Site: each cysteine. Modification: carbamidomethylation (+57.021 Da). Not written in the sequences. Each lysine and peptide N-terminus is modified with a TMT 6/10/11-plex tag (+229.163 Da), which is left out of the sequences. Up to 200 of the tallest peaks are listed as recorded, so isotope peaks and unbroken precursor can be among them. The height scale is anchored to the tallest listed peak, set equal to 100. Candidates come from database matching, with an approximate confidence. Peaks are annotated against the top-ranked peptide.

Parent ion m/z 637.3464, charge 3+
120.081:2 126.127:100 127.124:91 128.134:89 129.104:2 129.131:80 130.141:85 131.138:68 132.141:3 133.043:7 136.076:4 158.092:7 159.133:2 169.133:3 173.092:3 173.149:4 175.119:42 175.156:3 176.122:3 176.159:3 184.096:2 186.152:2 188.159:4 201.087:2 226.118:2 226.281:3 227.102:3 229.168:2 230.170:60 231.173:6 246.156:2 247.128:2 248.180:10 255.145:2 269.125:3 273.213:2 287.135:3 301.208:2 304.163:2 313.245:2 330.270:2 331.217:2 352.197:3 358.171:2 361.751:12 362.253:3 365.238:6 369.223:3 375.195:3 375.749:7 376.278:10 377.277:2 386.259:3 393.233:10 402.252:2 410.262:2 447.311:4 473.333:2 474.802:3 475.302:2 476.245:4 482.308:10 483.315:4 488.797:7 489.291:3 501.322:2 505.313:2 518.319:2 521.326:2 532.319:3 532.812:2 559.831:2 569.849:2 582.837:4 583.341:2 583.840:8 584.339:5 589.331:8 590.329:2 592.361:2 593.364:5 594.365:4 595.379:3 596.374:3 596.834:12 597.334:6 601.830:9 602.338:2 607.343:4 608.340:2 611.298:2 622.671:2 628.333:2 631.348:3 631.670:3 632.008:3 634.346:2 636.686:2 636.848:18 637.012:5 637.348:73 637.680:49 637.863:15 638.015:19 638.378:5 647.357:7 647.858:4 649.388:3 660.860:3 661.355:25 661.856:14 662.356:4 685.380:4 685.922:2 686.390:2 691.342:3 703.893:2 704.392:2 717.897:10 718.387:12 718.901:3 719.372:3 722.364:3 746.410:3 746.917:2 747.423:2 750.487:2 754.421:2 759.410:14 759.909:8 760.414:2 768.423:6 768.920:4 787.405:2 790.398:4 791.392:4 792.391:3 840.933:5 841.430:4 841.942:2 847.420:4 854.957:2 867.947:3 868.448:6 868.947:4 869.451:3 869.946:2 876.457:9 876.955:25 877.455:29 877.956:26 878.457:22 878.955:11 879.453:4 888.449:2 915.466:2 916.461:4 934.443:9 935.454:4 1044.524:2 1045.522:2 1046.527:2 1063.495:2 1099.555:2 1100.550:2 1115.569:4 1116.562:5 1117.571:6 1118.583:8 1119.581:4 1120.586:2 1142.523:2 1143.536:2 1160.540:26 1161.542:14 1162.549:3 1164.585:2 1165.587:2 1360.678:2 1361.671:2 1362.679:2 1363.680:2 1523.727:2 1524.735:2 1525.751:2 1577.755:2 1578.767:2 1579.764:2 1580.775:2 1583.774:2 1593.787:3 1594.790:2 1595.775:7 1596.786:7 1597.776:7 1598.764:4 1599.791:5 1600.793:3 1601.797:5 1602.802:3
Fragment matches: 126.127 = reporter ion | 127.124 = reporter ion | 128.134 = reporter ion | 129.131 = reporter ion | 130.141 = reporter ion | 131.138 = reporter ion | 132.141 = reporter ion isotope | 136.076 = immonium Y | 158.092 = y1-NH3+ | 175.119 = y1+ | 176.122 = y1+ isotope | 230.170 = cleaved tag | 231.173 = cleaved tag isotope | 287.135 = y2-NH3+ | 304.163 = y2+ | 358.171 = y3-NH3+ | 365.238 = a1+ | 375.195 = y3+ | 375.749 = b2++ | 393.233 = b1+ | 476.245 = y4+ | 488.797 = b4++ | 532.319 = b5++ | 589.331 = y5+ | 590.329 = y5+ isotope | 596.834 = b6++ | 597.334 = b6++ isotope | 631.348 = prec-H2O+++ | 631.670 = prec-NH3+++ | 632.008 = prec-NH3+++ isotope | 637.348 = prec+++ | 637.680 = prec+++ isotope | 638.015 = prec+++ 2nd isotope | 661.355 = b7++ | 661.856 = b7++ isotope | 662.356 = b7++ 2nd isotope | 717.897 = b8++ | 750.487 = b2+ | 759.410 = y11++ | 759.909 = y11++ isotope | 760.414 = y11++ 2nd isotope | 768.423 = b9++ | 768.920 = b9++ isotope | 847.420 = y7+ | 934.443 = y8+ | 935.454 = y8+ isotope | 1063.495 = y9+ | 1142.523 = y10-H2O+ | 1143.536 = y10-H2O+ isotope | 1160.540 = y10+ | 1161.542 = y10+ isotope | 1162.549 = y10+ 2nd isotope
Candidate sequences:
- YKPESEELTAER | firm, 99%
Modifications: only the fixed ones | Bond coverage: 11 of 11 | Protein match: Protein disulfide-isomerase (P4HB, P07237) | Organism: Homo sapiens | Order not shown by the fragments: none

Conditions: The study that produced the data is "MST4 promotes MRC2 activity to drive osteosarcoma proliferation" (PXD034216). The sample is from Homo sapiens. Sample conditions: strain: SaOS-2; material: osteosarcoma cells; tmt mix: MST4 overexpression and empty vector control, three replicates each. The protease used was trypsin. Setup: Orbitrap Fusion, HCD.